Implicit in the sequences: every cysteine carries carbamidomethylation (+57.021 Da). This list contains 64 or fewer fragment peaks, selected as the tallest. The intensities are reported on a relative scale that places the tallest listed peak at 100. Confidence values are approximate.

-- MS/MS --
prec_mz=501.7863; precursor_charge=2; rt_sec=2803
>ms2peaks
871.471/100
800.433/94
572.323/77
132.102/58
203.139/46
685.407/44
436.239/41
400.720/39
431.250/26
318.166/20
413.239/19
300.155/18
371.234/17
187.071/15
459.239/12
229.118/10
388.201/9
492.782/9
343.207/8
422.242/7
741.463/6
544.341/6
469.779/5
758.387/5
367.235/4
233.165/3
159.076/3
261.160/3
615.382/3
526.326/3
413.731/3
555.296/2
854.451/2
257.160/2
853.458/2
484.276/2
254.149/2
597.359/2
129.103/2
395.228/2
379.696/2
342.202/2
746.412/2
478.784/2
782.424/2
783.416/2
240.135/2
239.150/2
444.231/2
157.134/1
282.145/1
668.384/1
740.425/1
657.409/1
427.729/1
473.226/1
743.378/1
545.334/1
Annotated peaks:
y1 +L: 132.102
y2 +A: 203.139
y3 +D: 318.166
y4 +L: 431.250
y7 +MAI: 746.412
b2 +KQ: 257.160
b3 +M: 388.201
b4 +A: 459.239
b5 +I: 572.323
b6 +L: 685.407
b6++: 343.207
b7 +D: 800.433
b7++: 400.720
b8 +A: 871.471
b8++: 436.239
y3-H2O: 300.155
y4-H2O: 413.239
y5-H2O: 526.326
y6-H2O: 597.359
b2-H2O: 239.150
b2-NH3: 240.135
b5-NH3: 555.296
b6-NH3: 668.384
b7-H2O: 782.424
b8-H2O: 853.458
b8-NH3: 854.451
b8-NH3++: 427.729
a6: 657.409
prec-H2O++: 492.782
internal-DA-CO: 159.076
internal-DA: 187.071
internal-LD: 229.118
internal-ILD: 342.202
internal-QMAI: 444.231
First choice: KQMAILDAL (confidence 99%)
Modifications: none
Elemental formula: C44H79N11O13S
Monoisotopic mass: 1001.5580 Da
Bonds covered: 7 of 8

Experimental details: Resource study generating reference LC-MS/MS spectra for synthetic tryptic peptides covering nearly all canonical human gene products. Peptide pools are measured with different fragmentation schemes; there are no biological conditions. Experimental condition: run type: standard. Fragmentation technique: HCD. Origin: chemical peptide synthesis.